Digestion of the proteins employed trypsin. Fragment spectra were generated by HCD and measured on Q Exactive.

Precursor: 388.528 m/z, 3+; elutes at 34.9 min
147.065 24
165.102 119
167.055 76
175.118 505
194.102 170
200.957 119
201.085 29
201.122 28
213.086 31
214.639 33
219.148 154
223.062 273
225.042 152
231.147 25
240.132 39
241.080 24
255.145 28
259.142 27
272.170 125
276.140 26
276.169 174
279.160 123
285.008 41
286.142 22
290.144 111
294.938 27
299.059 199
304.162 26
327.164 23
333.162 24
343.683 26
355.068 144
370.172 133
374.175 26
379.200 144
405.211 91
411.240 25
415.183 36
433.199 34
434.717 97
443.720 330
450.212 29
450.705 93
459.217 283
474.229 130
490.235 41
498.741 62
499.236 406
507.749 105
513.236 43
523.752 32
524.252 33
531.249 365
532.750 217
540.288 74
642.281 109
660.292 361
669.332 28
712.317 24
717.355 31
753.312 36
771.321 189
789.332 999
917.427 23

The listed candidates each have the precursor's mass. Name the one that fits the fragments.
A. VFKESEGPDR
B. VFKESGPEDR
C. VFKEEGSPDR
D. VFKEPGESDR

It's C: VFKEEGSPDR. Looking at matched b and y ions, we get 8 for A, 7 for B, 10 for C and 7 for D.

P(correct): 99%
Identified fragments:
- 789.33: y7
- 175.12: y1
- 531.25: y5
- 660.29: y6
- 459.22: y8^2
- 532.75: y9^2
- 771.32: y7-H2O
- 276.17: int. FK
- 194.10: y3^2
- 219.15: a2
- 370.17: y3-NH3
- 474.23: y4
- 290.14: y2
- 642.28: y6-H2O
- 450.71: y8-NH3^2
- 405.21: int. FKE
- 513.24: y5-H2O
- 213.09: int. PD
- 450.21: y8-H2O^2
- 917.43: y8